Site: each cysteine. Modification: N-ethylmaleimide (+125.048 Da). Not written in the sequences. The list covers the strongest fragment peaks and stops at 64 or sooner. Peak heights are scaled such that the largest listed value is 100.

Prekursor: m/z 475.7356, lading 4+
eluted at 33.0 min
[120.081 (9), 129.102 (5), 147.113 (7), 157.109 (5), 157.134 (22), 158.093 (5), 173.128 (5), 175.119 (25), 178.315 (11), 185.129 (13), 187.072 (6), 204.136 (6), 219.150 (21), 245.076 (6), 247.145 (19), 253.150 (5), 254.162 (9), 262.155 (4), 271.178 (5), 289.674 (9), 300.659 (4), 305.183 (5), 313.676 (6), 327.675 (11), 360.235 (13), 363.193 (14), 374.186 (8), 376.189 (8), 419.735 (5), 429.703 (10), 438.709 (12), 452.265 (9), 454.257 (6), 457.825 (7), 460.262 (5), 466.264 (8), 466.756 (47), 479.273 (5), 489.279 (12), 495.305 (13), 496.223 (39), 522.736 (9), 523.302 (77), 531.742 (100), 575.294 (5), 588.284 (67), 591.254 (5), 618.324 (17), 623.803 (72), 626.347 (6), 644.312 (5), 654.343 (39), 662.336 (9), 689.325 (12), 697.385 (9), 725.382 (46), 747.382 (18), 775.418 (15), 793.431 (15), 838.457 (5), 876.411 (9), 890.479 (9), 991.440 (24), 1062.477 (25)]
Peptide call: PRPTAMALADEEEEGRK (99%)
Chemical formula: C78H130N24O29S
Share of listed intensity explained: 72%
Bond coverage: 13 of 16
Assignments:
ion	m/z
y9^2	531.742
b5	523.302
y11^2	623.803
y10^2	588.284
b7	725.382
b6	654.343
y8^2	496.223
y9	1062.477
y8	991.440
int. AL-28	157.134
y5	618.324
b7^2	363.193
int. AL	185.129
y3	360.235
a5	495.305
y7^2	438.709
y4	489.279
y12^2	689.325
b6^2	327.675
y7-18^2	429.703
a7	697.385
y7	876.411
y9-18^2	522.736
b2	254.162
b4	452.265
y6^2	374.186
y1	147.113
a6	626.347
int. DE	245.076
int. AD	187.072
b8^2	419.735
b5-18^2	253.150
b8	838.457
y1-18	129.102
b5^2	262.155
y5-18^2	300.659

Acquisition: The study's record names Yarrowia lipolytica and Rhodotorula toruloides. Sample conditions: strain: IFO0880; material: cells; method: label-free data-dependent acquisition, Orbitrap Fusion Lumos. Proteolytic enzyme: trypsin. The technique used to fragment the peptides was HCD.